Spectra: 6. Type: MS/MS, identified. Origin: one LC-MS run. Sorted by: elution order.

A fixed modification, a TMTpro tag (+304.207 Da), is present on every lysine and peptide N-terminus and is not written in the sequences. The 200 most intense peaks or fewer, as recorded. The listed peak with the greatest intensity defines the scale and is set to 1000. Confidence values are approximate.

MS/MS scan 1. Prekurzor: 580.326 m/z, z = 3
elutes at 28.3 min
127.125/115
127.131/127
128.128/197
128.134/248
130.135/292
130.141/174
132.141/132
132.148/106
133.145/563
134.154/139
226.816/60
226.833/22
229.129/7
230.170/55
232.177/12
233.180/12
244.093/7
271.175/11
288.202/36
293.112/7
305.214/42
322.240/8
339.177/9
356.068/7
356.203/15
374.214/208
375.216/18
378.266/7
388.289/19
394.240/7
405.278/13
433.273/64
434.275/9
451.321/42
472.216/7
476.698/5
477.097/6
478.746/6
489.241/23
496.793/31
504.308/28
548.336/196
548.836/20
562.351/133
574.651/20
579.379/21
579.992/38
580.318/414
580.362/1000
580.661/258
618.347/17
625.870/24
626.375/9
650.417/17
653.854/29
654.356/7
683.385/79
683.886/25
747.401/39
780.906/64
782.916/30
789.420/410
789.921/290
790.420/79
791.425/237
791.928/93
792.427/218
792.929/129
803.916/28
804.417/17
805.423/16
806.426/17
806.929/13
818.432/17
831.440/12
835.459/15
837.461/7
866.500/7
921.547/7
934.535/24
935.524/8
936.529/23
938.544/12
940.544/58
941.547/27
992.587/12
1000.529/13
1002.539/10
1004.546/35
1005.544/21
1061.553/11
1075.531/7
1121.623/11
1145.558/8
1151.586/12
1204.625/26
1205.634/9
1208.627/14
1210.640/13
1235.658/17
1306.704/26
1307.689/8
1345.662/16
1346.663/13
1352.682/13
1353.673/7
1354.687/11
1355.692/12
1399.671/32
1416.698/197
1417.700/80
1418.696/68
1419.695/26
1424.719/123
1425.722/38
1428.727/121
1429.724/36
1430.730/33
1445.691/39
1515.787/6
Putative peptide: QANEAKDQAR (confidence 0.99)
Molecular formula: C60[13C]14H125N19[15N]4O24 | Theoretical neutral mass: 1737.9619 Da | Intensity explained: 35%
Explained peaks: 127.125 reporter, 127.131 reporter, 128.128 reporter, 128.134 reporter, 130.135 reporter, 130.141 reporter, 132.141 reporter, 132.148 reporter, 133.145 reporter, 134.154 reporter, 229.129 y2-NH3, 305.214 tag ion, 356.203 y3-H2O, 374.214 y3, 375.216 y3 iso1, 405.278 a1, 433.273 b1, 434.275 b1 iso1, 472.216 y4-NH3, 489.241 y4, 496.793 y6(2+), 504.308 b2, 574.651 precursor-NH3(3+), 618.347 b3, 625.870 b6(2+), 626.375 b6(2+) iso1, 653.854 y9(2+), 654.356 y9(2+) iso1, 683.385 b7(2+), 683.886 b7(2+) iso1, 747.401 b4, 818.432 b5, 921.547 y5, 992.587 y6, 1121.623 y7, 1235.658 y8, 1306.704 y9

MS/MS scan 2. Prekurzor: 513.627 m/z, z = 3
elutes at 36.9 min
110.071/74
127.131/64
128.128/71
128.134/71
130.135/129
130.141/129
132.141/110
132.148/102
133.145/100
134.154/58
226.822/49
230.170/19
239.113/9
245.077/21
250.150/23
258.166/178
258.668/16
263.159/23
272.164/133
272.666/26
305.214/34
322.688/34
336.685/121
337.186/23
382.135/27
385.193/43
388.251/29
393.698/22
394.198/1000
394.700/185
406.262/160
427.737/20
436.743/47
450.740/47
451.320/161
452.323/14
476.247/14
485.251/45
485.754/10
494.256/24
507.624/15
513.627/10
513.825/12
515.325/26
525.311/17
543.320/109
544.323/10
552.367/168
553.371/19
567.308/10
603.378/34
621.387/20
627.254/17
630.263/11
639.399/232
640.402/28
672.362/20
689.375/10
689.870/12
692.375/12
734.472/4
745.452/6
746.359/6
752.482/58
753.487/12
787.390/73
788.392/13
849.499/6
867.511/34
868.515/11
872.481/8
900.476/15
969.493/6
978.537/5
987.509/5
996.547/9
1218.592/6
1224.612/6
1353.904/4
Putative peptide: THEDLSTK (confidence 0.99)
Molecular formula: C54[13C]14H113N13[15N]4O22 | Theoretical neutral mass: 1537.8597 Da | Intensity explained: 87%
Explained peaks: 110.071 imm(H), 127.131 reporter, 128.128 reporter, 128.134 reporter, 130.135 reporter, 130.141 reporter, 132.141 reporter, 132.148 reporter, 133.145 reporter, 134.154 reporter, 245.077 internal ED, 263.159 b2-H2O(2+), 272.164 b2(2+), 272.666 b2(2+) iso1, 305.214 tag ion, 336.685 b3(2+), 337.186 b3(2+) iso1, 382.135 internal HED, 385.193 b4-H2O(2+), 394.198 b4(2+), 394.700 b4(2+) iso1, 406.262 b1, 450.740 b5(2+), 451.320 y1, 452.323 y1 iso1, 485.251 b6-H2O(2+), 485.754 b6-H2O(2+) iso1, 494.256 b6(2+), 507.624 precursor-H2O(3+), 513.627 precursor(3+), 515.325 a2, 525.311 b2-H2O, 543.320 b2, 544.323 b2 iso1, 552.367 y2, 553.371 y2 iso1, 567.308 y7(2+), 621.387 y3-H2O, 639.399 y3, 640.402 y3 iso1, 672.362 b3, 734.472 y4-H2O, 752.482 y4, 753.487 y4 iso1, 787.390 b4, 788.392 b4 iso1, 849.499 y5-H2O, 867.511 y5, 868.515 y5 iso1, 872.481 a5, 900.476 b5, 969.493 b6-H2O, 978.537 y6-H2O, 987.509 b6, 996.547 y6

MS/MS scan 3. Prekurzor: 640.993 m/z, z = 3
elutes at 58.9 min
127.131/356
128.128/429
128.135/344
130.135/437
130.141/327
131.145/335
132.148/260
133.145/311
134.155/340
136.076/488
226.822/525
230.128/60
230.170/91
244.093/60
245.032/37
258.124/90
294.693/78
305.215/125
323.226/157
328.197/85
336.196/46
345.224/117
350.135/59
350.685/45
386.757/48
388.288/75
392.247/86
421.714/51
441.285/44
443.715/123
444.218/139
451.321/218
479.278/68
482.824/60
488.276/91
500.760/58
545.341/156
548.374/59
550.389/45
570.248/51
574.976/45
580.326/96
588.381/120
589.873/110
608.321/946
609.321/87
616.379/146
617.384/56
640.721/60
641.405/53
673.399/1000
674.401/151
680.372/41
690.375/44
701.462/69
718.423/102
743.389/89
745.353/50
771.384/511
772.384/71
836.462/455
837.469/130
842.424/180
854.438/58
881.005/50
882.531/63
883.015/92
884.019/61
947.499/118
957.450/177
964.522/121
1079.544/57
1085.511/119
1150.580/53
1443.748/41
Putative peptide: SSEYADQYGASIGIR (confidence 0.99)
Molecular formula: C77[13C]7H130N20[15N]2O29 | Theoretical neutral mass: 1919.9550 Da | Intensity explained: 74%
Explained peaks: 127.131 reporter, 128.128 reporter, 128.135 reporter, 130.135 reporter, 130.141 reporter, 131.145 reporter, 132.148 reporter, 133.145 reporter, 134.155 reporter, 136.076 imm(Y), 244.093 internal DQ, 305.215 tag ion, 328.197 y3-NH3, 345.224 y3, 350.135 internal YAD, 392.247 b1, 441.285 y4-NH3, 479.278 b2, 545.341 y5, 580.326 a3, 608.321 b3, 609.321 b3 iso1, 616.379 y6, 617.384 y6 iso1, 673.399 y7, 674.401 y7 iso1, 743.389 a4, 771.384 b4, 772.384 b4 iso1, 836.462 y8, 837.469 y8 iso1, 842.424 b5, 947.499 y9-NH3, 957.450 b6, 964.522 y9, 1079.544 y10, 1085.511 b7, 1150.580 y11

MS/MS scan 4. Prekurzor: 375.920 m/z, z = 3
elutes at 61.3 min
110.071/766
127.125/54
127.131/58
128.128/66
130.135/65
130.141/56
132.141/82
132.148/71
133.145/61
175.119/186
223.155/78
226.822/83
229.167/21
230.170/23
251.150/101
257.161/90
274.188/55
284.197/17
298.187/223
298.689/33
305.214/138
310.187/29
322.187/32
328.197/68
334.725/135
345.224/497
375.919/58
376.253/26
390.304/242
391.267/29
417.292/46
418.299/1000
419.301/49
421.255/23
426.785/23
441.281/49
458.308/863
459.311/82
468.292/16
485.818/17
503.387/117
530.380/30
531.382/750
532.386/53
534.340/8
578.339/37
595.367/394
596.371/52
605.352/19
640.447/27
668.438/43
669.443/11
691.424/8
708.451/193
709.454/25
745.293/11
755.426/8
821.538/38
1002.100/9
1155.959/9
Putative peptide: LIHLAVR (confidence 0.99)
Molecular formula: C46[13C]7H93N13[15N]2O11 | Theoretical neutral mass: 1124.7355 Da | Intensity explained: 95%
Explained peaks: 110.071 imm(H), 127.125 reporter, 127.131 reporter, 128.128 reporter, 130.135 reporter, 130.141 reporter, 132.141 reporter, 132.148 reporter, 133.145 reporter, 175.119 y1, 223.155 internal IH-CO, 251.150 internal IH, 257.161 y2-NH3, 274.188 y2, 284.197 internal LAV, 298.187 y5(2+), 298.689 y5(2+) iso1, 305.214 tag ion, 322.187 internal HLA, 328.197 y3-NH3, 334.725 b3(2+), 345.224 y3, 375.919 precursor(3+), 376.253 precursor(3+) iso1, 390.304 a1, 391.267 b4(2+), 418.299 b1, 419.301 b1 iso1, 421.255 internal HLAV, 426.785 b5(2+), 441.281 y4-NH3, 458.308 y4, 459.311 y4 iso1, 503.387 a2, 531.382 b2, 532.386 b2 iso1, 578.339 y5-NH3, 595.367 y5, 596.371 y5 iso1, 640.447 a3, 668.438 b3, 669.443 b3 iso1, 691.424 y6-NH3, 708.451 y6, 709.454 y6 iso1

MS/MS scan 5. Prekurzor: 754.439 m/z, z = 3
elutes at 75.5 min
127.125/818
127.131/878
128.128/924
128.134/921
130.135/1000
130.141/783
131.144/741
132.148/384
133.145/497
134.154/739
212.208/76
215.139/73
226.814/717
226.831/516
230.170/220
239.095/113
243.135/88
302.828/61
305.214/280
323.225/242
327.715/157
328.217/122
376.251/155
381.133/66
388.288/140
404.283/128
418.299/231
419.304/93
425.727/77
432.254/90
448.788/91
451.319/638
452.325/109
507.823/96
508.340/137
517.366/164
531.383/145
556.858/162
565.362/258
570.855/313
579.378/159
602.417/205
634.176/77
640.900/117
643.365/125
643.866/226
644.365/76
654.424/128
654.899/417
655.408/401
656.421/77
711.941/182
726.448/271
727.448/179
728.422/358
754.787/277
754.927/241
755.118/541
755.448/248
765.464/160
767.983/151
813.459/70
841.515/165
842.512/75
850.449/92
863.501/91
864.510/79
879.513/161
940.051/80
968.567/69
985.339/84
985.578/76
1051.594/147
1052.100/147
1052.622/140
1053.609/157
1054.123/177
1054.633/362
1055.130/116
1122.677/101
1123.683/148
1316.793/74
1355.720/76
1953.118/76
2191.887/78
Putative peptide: VIHLAGFEGGLHAGFK (confidence 0.90)
Molecular formula: C94[13C]14H167N23[15N]4O25 | Theoretical neutral mass: 2260.2978 Da | Intensity explained: 49%
Explained peaks: 127.125 reporter, 127.131 reporter, 128.128 reporter, 128.134 reporter, 130.135 reporter, 130.141 reporter, 131.144 reporter, 132.148 reporter, 133.145 reporter, 134.154 reporter, 305.214 tag ion, 327.715 b3(2+), 328.217 b3(2+) iso1, 404.283 b1, 432.254 y5(2+), 451.319 y1, 452.325 y1 iso1, 517.366 b2, 643.365 b10(2+), 654.424 b3, 726.448 y4, 727.448 y4 iso1, 863.501 y5, 864.510 y5 iso1

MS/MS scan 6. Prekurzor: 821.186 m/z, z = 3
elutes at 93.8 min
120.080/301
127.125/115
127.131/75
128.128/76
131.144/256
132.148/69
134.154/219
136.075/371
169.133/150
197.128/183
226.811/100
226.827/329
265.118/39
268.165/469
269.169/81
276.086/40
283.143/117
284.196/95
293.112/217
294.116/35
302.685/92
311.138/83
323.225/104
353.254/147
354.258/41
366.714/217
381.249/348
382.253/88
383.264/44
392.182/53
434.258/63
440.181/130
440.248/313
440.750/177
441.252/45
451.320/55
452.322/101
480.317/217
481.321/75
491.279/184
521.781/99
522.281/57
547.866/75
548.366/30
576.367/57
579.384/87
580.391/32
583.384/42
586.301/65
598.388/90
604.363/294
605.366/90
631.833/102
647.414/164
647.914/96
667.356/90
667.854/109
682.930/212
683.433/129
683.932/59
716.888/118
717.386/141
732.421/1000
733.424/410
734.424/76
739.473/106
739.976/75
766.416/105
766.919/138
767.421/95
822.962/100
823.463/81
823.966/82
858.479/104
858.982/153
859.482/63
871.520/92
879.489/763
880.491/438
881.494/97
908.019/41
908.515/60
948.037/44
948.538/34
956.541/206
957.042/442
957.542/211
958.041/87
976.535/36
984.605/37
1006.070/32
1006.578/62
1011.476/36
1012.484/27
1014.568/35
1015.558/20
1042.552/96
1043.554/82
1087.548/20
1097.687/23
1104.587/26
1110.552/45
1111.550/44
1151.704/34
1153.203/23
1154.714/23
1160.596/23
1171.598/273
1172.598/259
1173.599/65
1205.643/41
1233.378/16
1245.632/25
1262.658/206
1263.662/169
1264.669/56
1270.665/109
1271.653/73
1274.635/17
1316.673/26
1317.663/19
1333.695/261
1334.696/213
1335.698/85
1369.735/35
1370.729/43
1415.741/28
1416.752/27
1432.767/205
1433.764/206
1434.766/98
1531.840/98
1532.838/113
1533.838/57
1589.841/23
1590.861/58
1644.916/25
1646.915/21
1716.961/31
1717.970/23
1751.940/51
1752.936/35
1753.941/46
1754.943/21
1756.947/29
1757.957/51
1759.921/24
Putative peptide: KLIMAQALLSSVFK (confidence 0.90)
Molecular formula: C96[13C]21H200N20[15N]6O27S | Theoretical neutral mass: 2460.5324 Da | Intensity explained: 14%
Explained peaks: 120.080 imm(F), 127.125 reporter, 127.131 reporter, 128.128 reporter, 131.144 reporter, 132.148 reporter, 134.154 reporter, 451.320 y1, 547.866 b4(2+), 548.366 b4(2+) iso1, 583.384 b5(2+), 598.388 y2, 647.414 b6(2+), 647.914 b6(2+) iso1, 682.930 b7(2+), 683.433 b7(2+) iso1, 683.932 b7(2+) iso2, 739.473 b8(2+), 739.976 b8(2+) iso1, 871.520 y5, 984.605 y6, 1097.687 y7, 1151.704 y8-NH3

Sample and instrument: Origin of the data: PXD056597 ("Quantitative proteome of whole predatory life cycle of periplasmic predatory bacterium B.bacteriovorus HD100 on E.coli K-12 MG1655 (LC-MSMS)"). Species of origin: Bdellovibrio bacteriovorus HD100. Recorded for this sample: strain: HD100 and K-12 MG1655; material: cell pellet; genotype: wild type; medium: Ca/HEPES buffer. Proteolytic enzyme: trypsin. Acquired on Orbitrap Fusion Lumos.